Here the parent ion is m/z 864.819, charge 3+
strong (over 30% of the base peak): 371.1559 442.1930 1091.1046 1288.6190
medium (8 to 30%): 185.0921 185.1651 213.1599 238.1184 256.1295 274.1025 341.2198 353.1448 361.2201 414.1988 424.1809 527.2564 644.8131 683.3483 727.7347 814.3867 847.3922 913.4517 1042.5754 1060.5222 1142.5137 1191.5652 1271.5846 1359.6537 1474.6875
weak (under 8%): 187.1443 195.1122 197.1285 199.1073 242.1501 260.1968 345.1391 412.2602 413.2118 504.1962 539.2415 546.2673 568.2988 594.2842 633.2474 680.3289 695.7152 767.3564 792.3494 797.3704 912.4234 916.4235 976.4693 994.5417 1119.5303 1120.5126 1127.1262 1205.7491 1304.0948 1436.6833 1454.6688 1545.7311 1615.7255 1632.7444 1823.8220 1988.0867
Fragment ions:
| m/z | ion |
|---|---|
| 260.1968 | y2 +LK |
| 1205.7491 | y10 |
| 1042.5754 | y19++ |
| 1091.1046 | y20++ +P |
| 213.1599 | b2 +VL |
| 341.2198 | b3 +Q |
| 412.2602 | b4 +A |
| 361.2201 | y6-NH3++ |
| 185.1651 | a2 |
Sequence: VLQAPPPDIGNGEVPKELVELHLK 90%
PTMs: none
Chemical formula: C118H194N30O35
Calculated monoisotopic mass: 2591.4323 Da
Share of listed intensity explained: 16%
Backbone bonds with an ion: 6 of 23
From protein: Remodeling and spacing factor 1 (Rsf1, E9PWW9)
Residues: 55-78
Taxon: Mus musculus

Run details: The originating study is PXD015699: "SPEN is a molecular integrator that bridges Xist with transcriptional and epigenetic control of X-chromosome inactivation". Organism of origin: Mus musculus. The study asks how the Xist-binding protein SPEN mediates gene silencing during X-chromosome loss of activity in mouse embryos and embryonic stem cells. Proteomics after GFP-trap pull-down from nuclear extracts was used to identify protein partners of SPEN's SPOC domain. Conditions of this sample: material: nuclear extract; extract: GFP-trap immunoprecipitate. The peptides come from proteins digested with trypsin. Instrument: Q Exactive HF-X; fragmentation: HCD.